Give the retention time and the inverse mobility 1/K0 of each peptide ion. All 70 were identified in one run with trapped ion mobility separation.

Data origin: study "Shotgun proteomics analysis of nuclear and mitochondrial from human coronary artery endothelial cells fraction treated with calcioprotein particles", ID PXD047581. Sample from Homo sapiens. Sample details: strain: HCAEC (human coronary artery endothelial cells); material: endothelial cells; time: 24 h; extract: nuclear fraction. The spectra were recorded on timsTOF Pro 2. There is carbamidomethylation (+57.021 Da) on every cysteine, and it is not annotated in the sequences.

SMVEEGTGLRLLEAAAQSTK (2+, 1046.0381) RT 38.7 min; 1/K0 = 1.345
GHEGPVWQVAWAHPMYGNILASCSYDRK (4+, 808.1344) RT 39.2 min; 1/K0 = 1.037
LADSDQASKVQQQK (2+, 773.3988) RT 7.6 min; 1/K0 = 1.073
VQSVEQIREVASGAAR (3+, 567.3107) RT 19.7 min; 1/K0 = 0.854
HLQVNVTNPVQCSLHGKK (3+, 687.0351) RT 16.0 min; 1/K0 = 0.895
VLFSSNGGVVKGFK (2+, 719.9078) RT 24.4 min; 1/K0 = 1.061
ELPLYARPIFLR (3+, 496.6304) RT 39.8 min; 1/K0 = 0.847
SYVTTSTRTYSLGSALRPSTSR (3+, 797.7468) RT 21.2 min; 1/K0 = 1.047
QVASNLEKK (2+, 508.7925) RT 7.0 min; 1/K0 = 0.859
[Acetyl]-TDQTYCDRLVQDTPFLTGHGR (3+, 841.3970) RT 35.3 min; 1/K0 = 1.013
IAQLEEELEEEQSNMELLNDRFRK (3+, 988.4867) RT 41.4 min; 1/K0 = 1.066
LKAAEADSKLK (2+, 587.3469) RT 7.4 min; 1/K0 = 0.953
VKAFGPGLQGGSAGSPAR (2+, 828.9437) RT 14.4 min; 1/K0 = 1.064
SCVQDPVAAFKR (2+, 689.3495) RT 18.3 min; 1/K0 = 0.977
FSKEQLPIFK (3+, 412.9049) RT 25.2 min; 1/K0 = 0.762
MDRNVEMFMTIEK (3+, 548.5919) RT 30.4 min; 1/K0 = 0.806
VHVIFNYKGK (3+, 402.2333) RT 12.7 min; 1/K0 = 0.735
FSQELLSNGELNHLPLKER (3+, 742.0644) RT 31.4 min; 1/K0 = 0.965
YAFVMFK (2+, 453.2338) RT 32.9 min; 1/K0 = 0.783
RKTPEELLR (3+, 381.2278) RT 9.2 min; 1/K0 = 0.757
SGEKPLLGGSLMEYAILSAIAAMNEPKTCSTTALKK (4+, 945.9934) RT 51.7 min; 1/K0 = 1.147
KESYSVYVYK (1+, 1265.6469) RT 14.1 min; 1/K0 = 1.540
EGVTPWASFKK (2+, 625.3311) RT 21.3 min; 1/K0 = 0.921
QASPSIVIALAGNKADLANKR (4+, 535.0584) RT 28.4 min; 1/K0 = 0.844
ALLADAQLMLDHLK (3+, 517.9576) RT 43.8 min; 1/K0 = 0.824
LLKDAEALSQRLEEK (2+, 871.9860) RT 22.2 min; 1/K0 = 1.158
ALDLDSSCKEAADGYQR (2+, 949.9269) RT 16.7 min; 1/K0 = 1.103
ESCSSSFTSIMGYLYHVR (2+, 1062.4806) RT 45.0 min; 1/K0 = 1.207
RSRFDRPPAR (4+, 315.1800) RT 6.9 min; 1/K0 = 0.673
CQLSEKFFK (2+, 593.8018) RT 17.5 min; 1/K0 = 0.921
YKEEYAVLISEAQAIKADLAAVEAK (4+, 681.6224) RT 48.8 min; 1/K0 = 0.926
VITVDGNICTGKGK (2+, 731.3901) RT 13.5 min; 1/K0 = 1.028
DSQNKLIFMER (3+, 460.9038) RT 23.5 min; 1/K0 = 0.738
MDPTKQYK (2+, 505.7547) RT 7.8 min; 1/K0 = 0.855
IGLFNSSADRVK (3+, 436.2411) RT 18.7 min; 1/K0 = 0.761
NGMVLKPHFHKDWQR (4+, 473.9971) RT 12.8 min; 1/K0 = 0.797
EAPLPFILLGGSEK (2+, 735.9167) RT 48.5 min; 1/K0 = 1.004
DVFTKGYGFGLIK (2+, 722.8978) RT 37.0 min; 1/K0 = 1.027
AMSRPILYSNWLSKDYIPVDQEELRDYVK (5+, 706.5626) RT 43.1 min; 1/K0 = 0.953
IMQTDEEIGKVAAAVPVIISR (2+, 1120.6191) RT 42.7 min; 1/K0 = 1.299
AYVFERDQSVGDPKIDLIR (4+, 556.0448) RT 30.6 min; 1/K0 = 0.873
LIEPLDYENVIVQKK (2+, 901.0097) RT 35.4 min; 1/K0 = 1.153
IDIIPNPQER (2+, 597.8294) RT 25.9 min; 1/K0 = 0.908
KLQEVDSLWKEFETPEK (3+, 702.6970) RT 35.1 min; 1/K0 = 0.943
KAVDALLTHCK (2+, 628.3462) RT 10.5 min; 1/K0 = 0.968
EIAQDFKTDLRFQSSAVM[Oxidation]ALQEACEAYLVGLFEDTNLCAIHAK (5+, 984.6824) RT 52.5 min; 1/K0 = 1.135
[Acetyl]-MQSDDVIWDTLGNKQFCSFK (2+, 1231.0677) RT 47.9 min; 1/K0 = 1.340
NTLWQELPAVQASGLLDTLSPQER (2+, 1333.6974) RT 51.6 min; 1/K0 = 1.348
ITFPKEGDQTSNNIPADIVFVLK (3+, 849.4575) RT 46.1 min; 1/K0 = 0.973
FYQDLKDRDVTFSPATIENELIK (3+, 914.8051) RT 42.0 min; 1/K0 = 1.028
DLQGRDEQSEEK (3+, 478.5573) RT 7.2 min; 1/K0 = 0.754
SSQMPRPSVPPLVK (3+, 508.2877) RT 23.7 min; 1/K0 = 0.842
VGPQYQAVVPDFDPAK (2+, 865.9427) RT 35.0 min; 1/K0 = 1.080
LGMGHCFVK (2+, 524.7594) RT 13.3 min; 1/K0 = 0.886
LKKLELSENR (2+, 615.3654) RT 8.9 min; 1/K0 = 0.942
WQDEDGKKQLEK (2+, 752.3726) RT 7.7 min; 1/K0 = 1.007
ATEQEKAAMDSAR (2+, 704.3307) RT 7.6 min; 1/K0 = 1.004
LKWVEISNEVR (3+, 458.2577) RT 25.5 min; 1/K0 = 0.768
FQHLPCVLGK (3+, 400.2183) RT 21.4 min; 1/K0 = 0.737
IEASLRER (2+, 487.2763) RT 8.4 min; 1/K0 = 0.861
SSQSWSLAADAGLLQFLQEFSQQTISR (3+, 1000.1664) RT 54.4 min; 1/K0 = 1.039
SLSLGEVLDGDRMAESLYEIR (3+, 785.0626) RT 47.0 min; 1/K0 = 1.030
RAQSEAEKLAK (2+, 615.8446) RT 6.9 min; 1/K0 = 0.965
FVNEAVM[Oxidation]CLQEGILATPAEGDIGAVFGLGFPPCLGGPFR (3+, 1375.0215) RT 54.4 min; 1/K0 = 1.201
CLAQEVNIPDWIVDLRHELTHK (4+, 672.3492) RT 48.4 min; 1/K0 = 0.879
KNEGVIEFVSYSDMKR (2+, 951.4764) RT 25.2 min; 1/K0 = 1.142
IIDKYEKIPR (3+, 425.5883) RT 11.6 min; 1/K0 = 0.788
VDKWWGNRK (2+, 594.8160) RT 9.0 min; 1/K0 = 0.906
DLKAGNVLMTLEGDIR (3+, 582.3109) RT 43.8 min; 1/K0 = 0.820
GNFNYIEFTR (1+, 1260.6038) RT 30.3 min; 1/K0 = 1.538